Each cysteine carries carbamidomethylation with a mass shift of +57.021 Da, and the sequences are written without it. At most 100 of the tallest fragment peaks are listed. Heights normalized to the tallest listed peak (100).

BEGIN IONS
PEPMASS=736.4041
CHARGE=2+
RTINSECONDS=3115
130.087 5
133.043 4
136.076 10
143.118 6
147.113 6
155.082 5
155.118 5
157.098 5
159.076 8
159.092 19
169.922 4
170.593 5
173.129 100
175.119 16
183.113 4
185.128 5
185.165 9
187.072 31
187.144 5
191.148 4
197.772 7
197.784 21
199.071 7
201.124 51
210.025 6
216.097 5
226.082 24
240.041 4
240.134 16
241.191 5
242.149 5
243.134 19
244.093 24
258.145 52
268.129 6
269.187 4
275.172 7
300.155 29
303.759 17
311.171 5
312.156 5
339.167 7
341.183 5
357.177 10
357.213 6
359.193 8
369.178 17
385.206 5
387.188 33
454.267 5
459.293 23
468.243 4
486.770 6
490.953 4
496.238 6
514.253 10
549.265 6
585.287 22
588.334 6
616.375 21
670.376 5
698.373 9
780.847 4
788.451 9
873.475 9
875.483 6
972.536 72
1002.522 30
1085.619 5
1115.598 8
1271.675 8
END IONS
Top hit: SLGELPSTVEALQK
Certainty: confident, 99%
Runners-up: none found
Molecular formula: C64H110N16O23
Taxon: Equus caballus
Labelled peaks:
y1-NH3 130.087
y1 147.113
int. GE-CO 159.076
a2 173.129
b2-H2O 183.113
int. AL 185.128
int. GE 187.072
b2 201.124
b3-H2O 240.134
int. LQ 242.149
int. EL 243.134
b3 258.145
y2 275.172
int. LGE 300.155
a4 359.193
b4-H2O 369.178
int. PSTV 385.206
b4 387.188
y4 459.293
y9 2+ 486.770
int. PSTVE 514.253
int. PSTVEA 585.287
y5 588.334
y6-NH3 670.376
y7 788.451
y8 875.483
y9 972.536
y10 1085.619
y12 1271.675

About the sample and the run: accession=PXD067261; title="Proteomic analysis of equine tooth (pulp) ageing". The biological source of the sample is Equus caballus. Proteins were subjected to digestion with trypsin. Measurements were performed with Q Exactive HF as the instrument.